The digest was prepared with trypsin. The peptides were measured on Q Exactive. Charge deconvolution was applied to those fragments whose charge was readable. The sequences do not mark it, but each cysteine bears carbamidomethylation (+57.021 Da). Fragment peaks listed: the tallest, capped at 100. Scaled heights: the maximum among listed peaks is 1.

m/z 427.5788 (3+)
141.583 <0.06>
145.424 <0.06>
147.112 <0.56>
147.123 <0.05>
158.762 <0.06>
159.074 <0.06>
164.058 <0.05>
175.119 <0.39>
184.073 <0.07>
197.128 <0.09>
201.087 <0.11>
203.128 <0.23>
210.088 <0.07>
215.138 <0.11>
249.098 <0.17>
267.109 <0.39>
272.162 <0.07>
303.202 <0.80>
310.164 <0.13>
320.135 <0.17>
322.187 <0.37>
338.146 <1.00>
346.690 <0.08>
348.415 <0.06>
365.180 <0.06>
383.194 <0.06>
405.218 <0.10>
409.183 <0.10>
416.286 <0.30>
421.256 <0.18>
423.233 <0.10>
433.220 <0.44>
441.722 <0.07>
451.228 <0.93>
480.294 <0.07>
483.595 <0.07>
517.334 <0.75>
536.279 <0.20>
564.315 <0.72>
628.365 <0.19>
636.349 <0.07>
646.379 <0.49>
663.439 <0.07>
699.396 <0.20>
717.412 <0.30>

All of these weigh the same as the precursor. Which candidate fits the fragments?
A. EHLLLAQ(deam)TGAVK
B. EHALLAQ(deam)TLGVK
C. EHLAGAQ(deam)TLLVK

B
b and y ions matched to peaks: 2 for A, 11 for B and 3 for C.

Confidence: confident
Peak assignments: {"b(3)": 338.15, "b(4)": 451.23, "y(3)": 303.20, "y(5)": 517.33, "b(5)": 564.32, "y(1)": 147.11, "y(6)": 646.38, "b(8)^2": 433.22, "b(2)": 267.11, "internal HAL": 322.19, "y(7)": 717.41, "y(4)": 416.29, "y(7)-18": 699.40, "y(6)-18": 628.37, "b(2)-18": 249.10, "b(3)-18": 320.14, "internal TL": 215.14, "internal AQ(deam)": 201.09, "a(4)": 423.23, "internal TL-18": 197.13, "internal TLG": 272.16}